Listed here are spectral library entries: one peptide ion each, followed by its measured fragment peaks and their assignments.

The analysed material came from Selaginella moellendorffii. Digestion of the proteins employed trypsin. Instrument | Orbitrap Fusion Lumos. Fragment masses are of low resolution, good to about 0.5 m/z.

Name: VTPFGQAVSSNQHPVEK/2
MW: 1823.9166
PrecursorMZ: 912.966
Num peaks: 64
472.41 11 y4
600.57 3
668.09 4
683.65 3 b7-H2O
684.55 4 b7-NH3
691.02 4
739.85 5
749.15 3
759.71 4
782.60 3 b8-H2O
783.57 4 b8-NH3
800.63 9 b8
801.73 5 b8 iso1
804.30 16 y15-H2O++
805.15 7
813.24 100 y15++
814.10 8
859.23 6
863.70 7 y16++
865.02 3
868.68 12
870.60 3 b9-NH3
873.77 4
874.54 8
876.42 9
880.78 20
881.49 7
882.57 6
884.33 14
884.97 4
886.62 5
887.75 11 b9
888.82 4 b9 iso1
889.96 6
890.82 7
892.06 13
893.11 9
894.33 13
895.00 14
895.68 18
898.36 6
899.13 4
901.55 6
902.75 8
903.97 10 parent-H2O++
904.71 3
938.71 6 y8
956.97 4
965.13 3
981.41 5
988.46 5
990.33 4
1025.77 29 y9
1026.77 8 y9 iso1
1050.04 3
1124.85 11 y10
1125.86 6 y10 iso1
1130.02 4
1154.01 6
1195.90 9 y11
1196.99 6 y11 iso1
1207.71 3
1353.86 22 b13
1354.78 8 b13 iso1
How sure: 99%